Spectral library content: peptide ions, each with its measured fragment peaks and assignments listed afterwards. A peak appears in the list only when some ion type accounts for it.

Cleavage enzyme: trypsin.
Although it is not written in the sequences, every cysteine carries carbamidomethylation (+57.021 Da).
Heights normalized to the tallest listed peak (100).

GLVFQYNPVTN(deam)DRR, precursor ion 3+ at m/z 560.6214
• 101.071|12 [imm. Q]
• 120.081|90 [imm. F]
• 136.075|46 [imm. Y]
• 143.118|79 [a2]
• 171.112|47 [b2]
• 175.118|48 [y1]
• 201.123|19 [internal-VT]
• 270.180|18 [b3]
• 276.133|25 [internal-FQ]
• 331.219|37 [y2]
• 429.724|24 [y7(2+)]
• 446.244|12 [y3]
• 486.746|11 [y8(2+)]
• 568.276|40 [y9(2+)]
• 623.793|29 [y10-NH3(2+)]
• 632.305|34 [y10(2+)]
• 705.840|100 [y11(2+)]
• 755.374|33 [y12(2+)]
• 841.415|20 [y7-NH3]
Match confidence: 95%